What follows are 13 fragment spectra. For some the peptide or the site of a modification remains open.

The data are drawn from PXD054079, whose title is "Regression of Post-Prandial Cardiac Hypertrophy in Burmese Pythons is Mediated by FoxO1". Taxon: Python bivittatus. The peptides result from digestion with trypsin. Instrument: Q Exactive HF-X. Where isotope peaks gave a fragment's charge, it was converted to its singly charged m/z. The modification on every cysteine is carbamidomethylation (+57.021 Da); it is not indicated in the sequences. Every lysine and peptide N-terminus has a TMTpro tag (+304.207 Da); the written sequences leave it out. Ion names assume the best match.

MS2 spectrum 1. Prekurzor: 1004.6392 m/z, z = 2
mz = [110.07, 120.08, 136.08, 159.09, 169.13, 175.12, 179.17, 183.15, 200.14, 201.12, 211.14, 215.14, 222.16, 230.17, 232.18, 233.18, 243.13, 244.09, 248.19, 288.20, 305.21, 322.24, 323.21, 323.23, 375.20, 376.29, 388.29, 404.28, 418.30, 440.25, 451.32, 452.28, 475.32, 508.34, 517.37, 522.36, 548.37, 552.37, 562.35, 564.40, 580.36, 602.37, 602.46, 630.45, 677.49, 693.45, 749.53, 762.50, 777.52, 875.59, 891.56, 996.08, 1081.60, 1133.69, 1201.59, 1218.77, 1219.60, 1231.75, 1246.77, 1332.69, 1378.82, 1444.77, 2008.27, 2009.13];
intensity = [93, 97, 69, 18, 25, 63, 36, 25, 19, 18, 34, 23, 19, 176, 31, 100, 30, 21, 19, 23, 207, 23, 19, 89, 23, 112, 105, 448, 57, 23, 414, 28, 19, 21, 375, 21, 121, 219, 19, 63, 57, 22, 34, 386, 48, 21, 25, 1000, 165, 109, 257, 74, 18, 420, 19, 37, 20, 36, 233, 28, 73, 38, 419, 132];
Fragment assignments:
| m/z | ion |
|---|---|
| 120.08 | imm F |
| 183.15 | internal-IP-CO |
| 211.14 | internal-IP |
| 215.14 | internal-IT |
| 243.13 | internal-IE |
| 305.21 | tag ion |
| 375.20 | internal-IFN |
| 376.29 | a(1) |
| 404.28 | b(1) |
| 451.32 | y(1) |
| 517.37 | b(2) |
| 552.37 | y(2) |
| 602.46 | a(3) |
| 630.45 | b(3) |
| 749.53 | a(4) |
| 762.50 | y(4) |
| 777.52 | b(4) |
| 875.59 | y(5) |
| 891.56 | b(5) |
| 1133.69 | b(7) |
| 1218.77 | a(8) |
| 1231.75 | y(8) |
| 1246.77 | b(8) |
| 1378.82 | y(9) |
| 2008.27 | p |
Match: VLIFNIEIPITK
Chance of being right: 0.99
Molecular formula: C84[13C]14H164N16[15N]4O23
Observed mass: 2007.264 Da

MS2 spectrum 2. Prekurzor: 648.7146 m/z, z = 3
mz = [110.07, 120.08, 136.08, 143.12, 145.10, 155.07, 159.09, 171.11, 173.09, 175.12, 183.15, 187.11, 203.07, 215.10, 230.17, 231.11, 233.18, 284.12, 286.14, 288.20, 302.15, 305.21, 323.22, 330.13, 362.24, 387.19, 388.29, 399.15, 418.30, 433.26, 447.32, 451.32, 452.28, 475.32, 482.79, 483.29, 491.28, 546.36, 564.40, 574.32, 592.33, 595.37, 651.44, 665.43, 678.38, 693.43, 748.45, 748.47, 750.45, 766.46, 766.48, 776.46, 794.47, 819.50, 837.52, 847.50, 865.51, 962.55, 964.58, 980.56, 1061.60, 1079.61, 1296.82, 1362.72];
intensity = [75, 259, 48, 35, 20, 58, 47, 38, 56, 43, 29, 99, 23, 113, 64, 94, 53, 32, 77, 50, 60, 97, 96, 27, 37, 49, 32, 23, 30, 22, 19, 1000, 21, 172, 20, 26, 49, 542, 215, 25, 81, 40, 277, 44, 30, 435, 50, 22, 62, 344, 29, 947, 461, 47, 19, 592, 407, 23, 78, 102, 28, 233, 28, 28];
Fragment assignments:
| m/z | ion |
|---|---|
| 120.08 | imm F |
| 143.12 | internal-AV-CO |
| 145.10 | internal-TA-CO |
| 171.11 | internal-AV |
| 173.09 | internal-TA |
| 187.11 | internal-VD-CO |
| 203.07 | internal-DS |
| 215.10 | internal-VD |
| 286.14 | internal-AVD |
| 305.21 | tag ion |
| 330.13 | internal-DVD |
| 362.24 | b(1) |
| 387.19 | internal-TAVD |
| 447.32 | a(2) |
| 451.32 | y(1) |
| 475.32 | b(2) |
| 546.36 | b(3) |
| 564.40 | y(2) |
| 651.44 | y(3) |
| 665.43 | a(4) |
| 693.43 | b(4) |
| 748.45 | y(4)-H2O |
| 766.46 | y(4) |
| 766.48 | a(5) |
| 776.46 | b(5)-H2O |
| 794.47 | b(5) |
| 837.52 | a(6) |
| 847.50 | b(6)-H2O |
| 865.51 | b(6) |
| 962.55 | y(6)-H2O |
| 964.58 | b(7) |
| 980.56 | y(6) |
| 1061.60 | b(8)-H2O |
| 1079.61 | b(8) |
| 1362.72 | b(11)-H2O |
Match: GLAFTAVDVDSIK
Chance of being right: 0.99
Molecular formula: C76[13C]14H148N16[15N]4O26
Observed mass: 1943.122 Da

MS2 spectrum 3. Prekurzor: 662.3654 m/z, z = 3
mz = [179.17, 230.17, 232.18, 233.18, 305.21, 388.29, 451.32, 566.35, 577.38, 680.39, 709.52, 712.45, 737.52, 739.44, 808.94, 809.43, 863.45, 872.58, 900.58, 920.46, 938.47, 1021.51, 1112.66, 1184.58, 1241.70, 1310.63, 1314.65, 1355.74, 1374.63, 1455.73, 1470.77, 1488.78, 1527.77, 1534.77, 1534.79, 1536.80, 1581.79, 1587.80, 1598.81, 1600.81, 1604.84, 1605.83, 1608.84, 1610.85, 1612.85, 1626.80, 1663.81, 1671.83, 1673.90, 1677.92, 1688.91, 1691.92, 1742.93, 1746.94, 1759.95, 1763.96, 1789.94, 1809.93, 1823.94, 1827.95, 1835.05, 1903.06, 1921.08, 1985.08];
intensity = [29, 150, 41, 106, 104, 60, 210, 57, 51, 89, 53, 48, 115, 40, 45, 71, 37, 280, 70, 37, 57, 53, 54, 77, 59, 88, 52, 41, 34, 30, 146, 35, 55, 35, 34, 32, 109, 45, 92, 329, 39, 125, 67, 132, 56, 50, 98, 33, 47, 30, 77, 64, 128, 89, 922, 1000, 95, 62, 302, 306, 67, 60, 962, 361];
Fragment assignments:
| m/z | ion |
|---|---|
| 305.21 | tag ion |
| 451.32 | y(1) |
| 566.35 | y(2) |
| 680.39 | y(3) |
| 709.52 | a(1) |
| 737.52 | b(1) |
| 809.43 | y(4) |
| 872.58 | a(2) |
| 900.58 | b(2) |
| 920.46 | y(5)-H2O |
| 938.47 | y(5) |
| 1021.51 | y(6)-CH4SO |
| 1112.66 | b(4)-CH4SO |
| 1184.58 | y(7)-CH4SO |
| 1241.70 | b(5)-CH4SO |
| 1355.74 | b(6)-CH4SO |
| 1470.77 | b(7)-CH4SO |
| 1534.77 | b(7) |
| 1985.08 | p |
Match: KYM(ox)EENDK
Chance of being right: 0.90
Molecular formula: C68[13C]21H144N14[15N]6O27S
Observed mass: 1984.074 Da

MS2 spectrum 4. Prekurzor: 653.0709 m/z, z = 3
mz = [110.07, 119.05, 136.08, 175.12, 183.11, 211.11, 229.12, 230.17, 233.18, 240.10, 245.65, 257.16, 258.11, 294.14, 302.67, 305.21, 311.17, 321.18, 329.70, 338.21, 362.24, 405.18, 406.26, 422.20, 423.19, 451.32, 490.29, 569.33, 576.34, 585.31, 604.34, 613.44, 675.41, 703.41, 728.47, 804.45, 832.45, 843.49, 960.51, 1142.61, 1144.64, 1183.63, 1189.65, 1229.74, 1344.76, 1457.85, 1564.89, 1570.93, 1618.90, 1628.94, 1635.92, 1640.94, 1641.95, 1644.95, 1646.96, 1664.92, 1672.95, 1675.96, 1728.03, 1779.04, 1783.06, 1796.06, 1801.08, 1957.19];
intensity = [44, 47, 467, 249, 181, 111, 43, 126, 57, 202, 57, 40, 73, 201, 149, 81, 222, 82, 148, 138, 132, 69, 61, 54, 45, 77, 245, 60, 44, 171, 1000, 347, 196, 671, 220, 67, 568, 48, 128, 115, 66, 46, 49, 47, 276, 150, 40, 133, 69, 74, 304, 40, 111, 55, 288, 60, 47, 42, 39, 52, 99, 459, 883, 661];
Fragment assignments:
| m/z | ion |
|---|---|
| 136.08 | imm Y |
| 175.12 | y(1) |
| 257.16 | y(2)-NH3 |
| 305.21 | tag ion |
| 406.26 | b(1) |
| 569.33 | b(2) |
| 613.44 | y(5) |
| 728.47 | y(6) |
| 843.49 | y(7) |
| 1229.74 | b(5) |
| 1344.76 | b(6) |
| 1457.85 | b(7) |
| 1570.93 | b(8) |
| 1957.19 | p |
Match: TYIKDDILLVR
Chance of being right: 0.99
Molecular formula: C78[13C]14H155N17[15N]4O24
Observed mass: 1956.191 Da

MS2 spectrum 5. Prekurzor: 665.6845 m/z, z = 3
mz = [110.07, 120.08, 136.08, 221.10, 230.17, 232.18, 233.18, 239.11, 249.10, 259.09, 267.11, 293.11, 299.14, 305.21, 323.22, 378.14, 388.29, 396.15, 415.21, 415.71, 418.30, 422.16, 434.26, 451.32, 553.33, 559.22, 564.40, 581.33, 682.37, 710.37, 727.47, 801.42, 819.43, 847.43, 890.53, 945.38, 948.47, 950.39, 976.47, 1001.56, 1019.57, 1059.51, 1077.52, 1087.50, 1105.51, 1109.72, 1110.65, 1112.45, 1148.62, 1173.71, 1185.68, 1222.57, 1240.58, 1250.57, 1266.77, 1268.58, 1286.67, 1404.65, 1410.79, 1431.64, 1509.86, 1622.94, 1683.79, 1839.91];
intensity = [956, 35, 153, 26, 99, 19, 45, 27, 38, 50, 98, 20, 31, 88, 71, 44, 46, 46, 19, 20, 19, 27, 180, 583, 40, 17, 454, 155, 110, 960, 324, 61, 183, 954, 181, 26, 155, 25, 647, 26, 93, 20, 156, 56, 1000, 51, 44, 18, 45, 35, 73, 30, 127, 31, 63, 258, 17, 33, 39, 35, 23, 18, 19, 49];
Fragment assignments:
| m/z | ion |
|---|---|
| 110.07 | imm H |
| 120.08 | imm F |
| 136.08 | imm Y |
| 239.11 | internal-EH-CO |
| 249.10 | internal-EH-H2O |
| 259.09 | internal-EE |
| 267.11 | internal-EH |
| 293.11 | internal-EY |
| 305.21 | tag ion |
| 378.14 | internal-EHE-H2O |
| 396.15 | internal-EHE |
| 415.21 | b(4)-H2O++ |
| 415.71 | b(4)-H2O++ 13C |
| 422.16 | internal-EEY |
| 434.26 | b(1) |
| 451.32 | y(1) |
| 553.33 | a(2) |
| 559.22 | internal-HEEY |
| 564.40 | y(2) |
| 581.33 | b(2) |
| 682.37 | a(3) |
| 710.37 | b(3) |
| 727.47 | y(3) |
| 819.43 | a(4) |
| 847.43 | b(4) |
| 890.53 | y(4) |
| 948.47 | a(5) |
| 976.47 | b(5) |
| 1001.56 | y(5)-H2O |
| 1019.57 | y(5) |
| 1077.52 | a(6) |
| 1087.50 | b(6)-H2O |
| 1105.51 | b(6) |
| 1148.62 | y(6) |
| 1240.58 | a(7) |
| 1250.57 | b(7)-H2O |
| 1268.58 | b(7) |
| 1431.64 | b(8) |
Match: EFEHEEYYLK
Chance of being right: 0.99
Molecular formula: C81[13C]14H137N15[15N]4O27
Observed mass: 1994.032 Da

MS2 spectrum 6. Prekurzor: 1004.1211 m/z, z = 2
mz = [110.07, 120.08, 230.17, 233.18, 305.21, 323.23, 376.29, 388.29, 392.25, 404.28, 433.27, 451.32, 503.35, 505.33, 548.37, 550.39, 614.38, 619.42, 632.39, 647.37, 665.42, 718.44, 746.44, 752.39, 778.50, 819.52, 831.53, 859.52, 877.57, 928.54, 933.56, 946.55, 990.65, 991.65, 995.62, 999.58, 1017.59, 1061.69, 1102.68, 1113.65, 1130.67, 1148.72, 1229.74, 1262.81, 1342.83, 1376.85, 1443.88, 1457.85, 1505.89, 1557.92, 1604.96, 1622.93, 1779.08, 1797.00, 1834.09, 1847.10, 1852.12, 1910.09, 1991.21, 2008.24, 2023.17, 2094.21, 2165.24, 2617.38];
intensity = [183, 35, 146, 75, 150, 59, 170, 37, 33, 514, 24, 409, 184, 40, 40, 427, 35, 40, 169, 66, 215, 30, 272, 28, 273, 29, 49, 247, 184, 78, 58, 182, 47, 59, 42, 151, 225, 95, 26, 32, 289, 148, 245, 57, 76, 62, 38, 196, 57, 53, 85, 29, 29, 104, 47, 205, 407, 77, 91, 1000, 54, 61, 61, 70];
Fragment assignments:
| m/z | ion |
|---|---|
| 305.21 | tag ion |
| 376.29 | a(1) |
| 404.28 | b(1) |
| 451.32 | y(1) |
| 503.35 | b(2) |
| 550.39 | y(2) |
| 614.38 | b(3)-H2O |
| 632.39 | b(3) |
| 665.42 | y(3) |
| 718.44 | a(4) |
| 746.44 | b(4) |
| 778.50 | y(4) |
| 831.53 | a(5) |
| 859.52 | b(5) |
| 877.57 | y(5) |
| 928.54 | b(6)-H2O |
| 946.55 | b(6) |
| 990.65 | y(6) |
| 991.65 | y(6) 13C |
| 999.58 | b(7)-H2O |
| 1017.59 | b(7) |
| 1061.69 | y(7) |
| 1102.68 | a(8) |
| 1113.65 | b(8)-NH3 |
| 1130.67 | b(8) |
| 1148.72 | y(8) |
| 1229.74 | b(9) |
| 1342.83 | b(10) |
| 1457.85 | b(11) |
Match: VVENLSALVLDVK
Chance of being right: 0.99
Molecular formula: C79[13C]14H161N17[15N]4O26
Observed mass: 2006.228 Da

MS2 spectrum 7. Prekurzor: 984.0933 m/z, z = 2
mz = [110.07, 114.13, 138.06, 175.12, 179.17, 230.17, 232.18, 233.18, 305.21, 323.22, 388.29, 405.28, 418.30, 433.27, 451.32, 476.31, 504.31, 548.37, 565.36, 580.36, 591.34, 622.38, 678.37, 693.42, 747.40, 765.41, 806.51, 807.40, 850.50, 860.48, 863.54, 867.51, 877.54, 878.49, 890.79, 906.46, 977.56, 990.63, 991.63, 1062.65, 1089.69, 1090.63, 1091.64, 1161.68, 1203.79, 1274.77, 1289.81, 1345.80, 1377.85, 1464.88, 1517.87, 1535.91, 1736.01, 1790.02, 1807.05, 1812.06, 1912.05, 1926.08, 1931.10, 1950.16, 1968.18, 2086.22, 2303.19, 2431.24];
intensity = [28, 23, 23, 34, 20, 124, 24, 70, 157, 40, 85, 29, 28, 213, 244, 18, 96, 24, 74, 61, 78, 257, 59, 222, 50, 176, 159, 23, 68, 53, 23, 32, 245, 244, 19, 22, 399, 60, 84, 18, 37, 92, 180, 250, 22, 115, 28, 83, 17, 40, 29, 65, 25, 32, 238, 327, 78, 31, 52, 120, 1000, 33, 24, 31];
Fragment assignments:
| m/z | ion |
|---|---|
| 305.21 | tag ion |
| 405.28 | a(1) |
| 433.27 | b(1) |
| 451.32 | y(1) |
| 476.31 | a(2) |
| 504.31 | b(2) |
| 565.36 | y(2) |
| 591.34 | b(3) |
| 622.38 | y(3) |
| 678.37 | b(4) |
| 693.42 | y(4) |
| 747.40 | b(5)-H2O |
| 765.41 | b(5) |
| 806.51 | y(5) |
| 850.50 | a(6) |
| 860.48 | b(6)-H2O |
| 877.54 | y(6) |
| 878.49 | b(6) |
| 977.56 | b(7) |
| 990.63 | y(7) |
| 1089.69 | y(8) |
| 1161.68 | b(9) |
| 1274.77 | b(10) |
| 1289.81 | y(10) |
| 1345.80 | b(11) |
Match: QASSSIVIALAGNK
Chance of being right: 0.99
Molecular formula: C74[13C]14H153N19[15N]4O26
Observed mass: 1966.172 Da

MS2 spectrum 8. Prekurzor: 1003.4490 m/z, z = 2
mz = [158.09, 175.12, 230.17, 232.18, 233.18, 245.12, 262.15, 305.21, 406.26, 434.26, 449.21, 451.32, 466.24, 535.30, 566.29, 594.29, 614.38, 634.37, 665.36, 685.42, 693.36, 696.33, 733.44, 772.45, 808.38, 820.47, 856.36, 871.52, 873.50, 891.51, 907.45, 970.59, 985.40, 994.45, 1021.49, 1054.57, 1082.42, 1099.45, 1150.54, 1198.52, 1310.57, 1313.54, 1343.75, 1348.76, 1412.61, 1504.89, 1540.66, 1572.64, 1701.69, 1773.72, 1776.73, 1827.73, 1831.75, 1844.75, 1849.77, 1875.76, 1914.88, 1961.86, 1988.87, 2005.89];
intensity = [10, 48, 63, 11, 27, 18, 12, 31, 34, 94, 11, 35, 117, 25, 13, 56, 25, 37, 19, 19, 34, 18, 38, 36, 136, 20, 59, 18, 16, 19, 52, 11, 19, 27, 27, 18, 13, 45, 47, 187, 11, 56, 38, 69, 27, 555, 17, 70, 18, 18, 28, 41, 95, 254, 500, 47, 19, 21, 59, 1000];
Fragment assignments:
| m/z | ion |
|---|---|
| 158.09 | y(1)-NH3 |
| 175.12 | y(1) |
| 245.12 | y(2)-NH3 |
| 262.15 | y(2) |
| 305.21 | tag ion |
| 406.26 | a(1) |
| 434.26 | b(1) |
| 449.21 | y(4)-NH3 |
| 466.24 | y(4) |
| 566.29 | a(2) |
| 594.29 | b(2) |
| 665.36 | a(3) |
| 693.36 | b(3) |
| 696.33 | y(6) |
| 808.38 | b(4) |
| 856.36 | y(7) |
| 907.45 | b(5) |
| 985.40 | y(8) |
| 994.45 | p-H2O++ |
| 1021.49 | b(6) |
| 1082.42 | y(9)-NH3 |
| 1099.45 | y(9) |
| 1150.54 | b(7) |
| 1198.52 | y(10) |
| 1310.57 | b(8) |
| 1313.54 | y(11) |
| 1412.61 | y(12) |
| 1540.66 | b(10) |
| 1572.64 | y(13) |
| 2005.89 | p |
Match: ECVDVNECTEGFSR
Chance of being right: 0.99
Molecular formula: C75[13C]7H129N21[15N]2O31S2
Observed mass: 2004.883 Da

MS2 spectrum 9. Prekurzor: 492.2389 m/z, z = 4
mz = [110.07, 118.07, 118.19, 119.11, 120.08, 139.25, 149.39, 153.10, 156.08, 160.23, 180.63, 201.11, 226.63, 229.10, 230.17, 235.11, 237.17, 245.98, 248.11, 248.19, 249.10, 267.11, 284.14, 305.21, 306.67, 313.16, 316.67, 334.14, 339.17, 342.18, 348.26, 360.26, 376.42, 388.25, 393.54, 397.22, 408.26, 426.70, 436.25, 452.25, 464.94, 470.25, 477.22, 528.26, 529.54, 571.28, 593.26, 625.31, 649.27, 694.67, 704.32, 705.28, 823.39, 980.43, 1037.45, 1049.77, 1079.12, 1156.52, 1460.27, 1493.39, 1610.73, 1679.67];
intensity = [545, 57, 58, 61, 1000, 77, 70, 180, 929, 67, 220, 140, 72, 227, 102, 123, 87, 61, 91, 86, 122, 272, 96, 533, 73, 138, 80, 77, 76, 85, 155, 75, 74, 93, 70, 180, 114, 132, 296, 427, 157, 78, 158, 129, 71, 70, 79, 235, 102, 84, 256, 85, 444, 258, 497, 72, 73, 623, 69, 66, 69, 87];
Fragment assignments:
| m/z | ion |
|---|---|
| 120.08 | imm F |
| 305.21 | tag ion |
| 313.16 | y(4)++ |
| 528.26 | y(7)++ |
| 625.31 | y(4) |
Match: FACPMCNRRFM(ox)R
Chance of being right: 0.55
Runners-up: FACPM(ox)CNRRFMR (0.05); another sequence or form (0.40)
The doubt is over which residue is modified.
Observed mass: 1964.926 Da

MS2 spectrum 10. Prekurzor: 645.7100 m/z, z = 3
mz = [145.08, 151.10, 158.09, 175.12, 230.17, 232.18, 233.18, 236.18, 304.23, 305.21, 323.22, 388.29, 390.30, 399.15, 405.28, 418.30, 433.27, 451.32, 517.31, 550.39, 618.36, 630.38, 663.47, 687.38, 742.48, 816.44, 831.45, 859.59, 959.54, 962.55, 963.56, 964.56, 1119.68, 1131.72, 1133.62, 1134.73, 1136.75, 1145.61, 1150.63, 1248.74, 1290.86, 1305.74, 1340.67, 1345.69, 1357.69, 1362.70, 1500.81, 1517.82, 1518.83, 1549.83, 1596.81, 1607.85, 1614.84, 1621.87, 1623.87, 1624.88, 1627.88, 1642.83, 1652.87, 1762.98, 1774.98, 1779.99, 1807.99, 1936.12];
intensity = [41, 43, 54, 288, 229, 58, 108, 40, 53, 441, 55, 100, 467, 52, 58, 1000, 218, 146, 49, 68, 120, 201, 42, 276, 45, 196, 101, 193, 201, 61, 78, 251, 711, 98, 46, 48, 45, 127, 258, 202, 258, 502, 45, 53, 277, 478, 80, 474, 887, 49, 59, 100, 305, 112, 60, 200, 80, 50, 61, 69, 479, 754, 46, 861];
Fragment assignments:
| m/z | ion |
|---|---|
| 158.09 | y(1)-NH3 |
| 175.12 | y(1) |
| 305.21 | tag ion |
| 390.30 | a(1) |
| 399.15 | internal-PDAD |
| 418.30 | b(1) |
| 630.38 | b(3) |
| 687.38 | y(6) |
| 816.44 | b(5) |
| 831.45 | internal-PDADK |
| 1119.68 | y(7) |
| 1248.74 | b(6) |
| 1305.74 | y(9) |
| 1500.81 | y(11)-NH3 |
| 1517.82 | y(11) |
Match: IPDADKPSQSLR
Chance of being right: 0.90
Molecular formula: C72[13C]14H145N19[15N]4O26
Observed mass: 1934.108 Da

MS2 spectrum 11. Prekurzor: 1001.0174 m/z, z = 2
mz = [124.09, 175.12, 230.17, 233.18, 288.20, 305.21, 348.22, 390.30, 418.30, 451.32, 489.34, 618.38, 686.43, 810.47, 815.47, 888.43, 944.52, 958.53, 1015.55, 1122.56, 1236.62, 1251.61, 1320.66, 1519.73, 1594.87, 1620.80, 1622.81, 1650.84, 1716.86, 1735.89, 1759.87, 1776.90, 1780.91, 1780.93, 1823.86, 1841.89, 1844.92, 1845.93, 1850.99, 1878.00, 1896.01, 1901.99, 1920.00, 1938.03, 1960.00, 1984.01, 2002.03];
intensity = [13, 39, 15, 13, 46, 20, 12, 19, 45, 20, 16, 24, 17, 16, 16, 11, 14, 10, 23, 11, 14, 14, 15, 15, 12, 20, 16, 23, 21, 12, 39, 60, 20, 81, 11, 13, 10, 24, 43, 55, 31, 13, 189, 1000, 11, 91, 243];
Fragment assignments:
| m/z | ion |
|---|---|
| 175.12 | y(1) |
| 288.20 | y(2) |
| 305.21 | tag ion |
| 390.30 | a(1) |
| 418.30 | b(1) |
| 489.34 | b(2) |
| 618.38 | b(3) |
| 686.43 | y(5) |
| 815.47 | y(6) |
| 944.52 | y(7) |
| 1122.56 | b(7)-CH4SO |
| 1236.62 | y(9) |
| 1251.61 | b(8)-CH4SO |
| 1519.73 | y(12)-CH4SO |
Match: IAEM(ox)YEEELRELR
Chance of being right: 0.90
Molecular formula: C80[13C]7H142N20[15N]2O29S
Observed mass: 2000.020 Da

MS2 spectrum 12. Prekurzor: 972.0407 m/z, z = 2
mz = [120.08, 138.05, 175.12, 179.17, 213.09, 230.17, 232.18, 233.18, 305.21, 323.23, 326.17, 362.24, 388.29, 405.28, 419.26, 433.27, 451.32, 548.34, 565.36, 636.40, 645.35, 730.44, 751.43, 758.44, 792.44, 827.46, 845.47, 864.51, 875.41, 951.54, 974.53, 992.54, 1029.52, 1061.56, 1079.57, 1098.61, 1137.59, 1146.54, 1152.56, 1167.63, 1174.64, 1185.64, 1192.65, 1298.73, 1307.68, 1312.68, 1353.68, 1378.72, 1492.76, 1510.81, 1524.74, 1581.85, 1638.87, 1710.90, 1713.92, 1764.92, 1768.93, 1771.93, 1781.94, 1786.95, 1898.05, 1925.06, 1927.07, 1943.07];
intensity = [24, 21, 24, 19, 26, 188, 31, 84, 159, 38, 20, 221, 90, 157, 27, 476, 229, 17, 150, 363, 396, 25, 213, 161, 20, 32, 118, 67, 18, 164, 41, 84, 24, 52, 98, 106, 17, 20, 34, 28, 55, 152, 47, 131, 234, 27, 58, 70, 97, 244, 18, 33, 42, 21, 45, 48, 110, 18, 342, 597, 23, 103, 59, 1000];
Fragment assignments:
| m/z | ion |
|---|---|
| 120.08 | imm F |
| 213.09 | internal-PD |
| 305.21 | tag ion |
| 326.17 | internal-PDI |
| 362.24 | b(1) |
| 405.28 | a(2) |
| 433.27 | b(2) |
| 451.32 | y(1) |
| 548.34 | y(2)-NH3 |
| 565.36 | y(2) |
| 636.40 | y(3) |
| 645.35 | b(4) |
| 730.44 | a(5) |
| 751.43 | y(4) |
| 758.44 | b(5) |
| 827.46 | b(6)-H2O |
| 845.47 | b(6) |
| 864.51 | y(5) |
| 951.54 | y(6) |
| 974.53 | b(7)-H2O |
| 992.54 | b(7) |
| 1061.56 | b(8)-H2O |
| 1079.57 | b(8) |
| 1098.61 | y(7) |
| 1167.63 | y(8)-H2O |
| 1174.64 | b(9)-H2O |
| 1185.64 | y(8) |
| 1192.65 | b(9) |
| 1298.73 | y(9) |
| 1307.68 | b(10) |
| 1378.72 | b(11) |
| 1492.76 | b(12) |
| 1510.81 | y(11) |
| 1581.85 | y(12) |
| 1943.07 | p |
Match: GAPDISFSIDANK
Chance of being right: 0.99
Molecular formula: C74[13C]14H141N17[15N]4O27
Observed mass: 1942.067 Da

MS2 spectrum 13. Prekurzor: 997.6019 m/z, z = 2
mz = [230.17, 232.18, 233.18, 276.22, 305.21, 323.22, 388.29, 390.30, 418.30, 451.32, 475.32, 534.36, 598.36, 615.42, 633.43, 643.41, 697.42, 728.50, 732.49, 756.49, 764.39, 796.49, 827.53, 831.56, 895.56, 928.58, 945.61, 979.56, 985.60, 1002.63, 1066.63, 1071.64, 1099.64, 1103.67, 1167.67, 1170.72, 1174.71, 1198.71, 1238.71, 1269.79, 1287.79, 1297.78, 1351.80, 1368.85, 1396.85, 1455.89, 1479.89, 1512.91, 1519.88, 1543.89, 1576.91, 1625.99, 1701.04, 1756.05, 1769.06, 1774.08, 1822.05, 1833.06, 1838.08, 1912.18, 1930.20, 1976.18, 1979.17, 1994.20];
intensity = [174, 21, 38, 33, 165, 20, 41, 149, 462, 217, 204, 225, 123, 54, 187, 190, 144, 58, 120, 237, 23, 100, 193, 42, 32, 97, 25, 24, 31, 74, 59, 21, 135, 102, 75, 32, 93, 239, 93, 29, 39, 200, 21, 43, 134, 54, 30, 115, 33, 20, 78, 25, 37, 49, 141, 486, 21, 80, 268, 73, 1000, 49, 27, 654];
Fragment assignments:
| m/z | ion |
|---|---|
| 305.21 | tag ion |
| 390.30 | a(1) |
| 418.30 | b(1) |
| 451.32 | y(1) |
| 475.32 | b(2) |
| 534.36 | y(2)-CH4SO |
| 598.36 | y(2) |
| 615.42 | a(4) |
| 633.43 | y(3)-CH4SO |
| 643.41 | b(4) |
| 697.42 | y(3) |
| 728.50 | a(5) |
| 732.49 | y(4)-CH4SO |
| 756.49 | b(5) |
| 796.49 | y(4) |
| 827.53 | b(6) |
| 831.56 | y(5)-CH4SO |
| 895.56 | y(5) |
| 928.58 | b(7) |
| 945.61 | y(6)-CH4SO |
| 985.60 | b(8) |
| 1002.63 | y(7)-CH4SO |
| 1066.63 | y(7) |
| 1071.64 | a(9) |
| 1099.64 | b(9) |
| 1103.67 | y(8)-CH4SO |
| 1167.67 | y(8) |
| 1170.72 | a(10) |
| 1174.71 | y(9)-CH4SO |
| 1198.71 | b(10) |
| 1238.71 | y(9) |
| 1269.79 | a(11) |
| 1287.79 | y(10)-CH4SO |
| 1297.78 | b(11) |
| 1351.80 | y(10) |
| 1368.85 | a(12) |
| 1396.85 | b(12) |
| 1455.89 | y(12)-CH4SO |
| 1479.89 | b(13)-CH4SO |
| 1512.91 | y(13)-CH4SO |
| 1519.88 | y(12) |
| 1543.89 | b(13) |
| 1576.91 | y(13) |
| 1994.20 | p |
Match: LGPALATGNVVVM(ox)K
Chance of being right: 0.99
Molecular formula: C77[13C]14H158N18[15N]4O24S
Observed mass: 1993.189 Da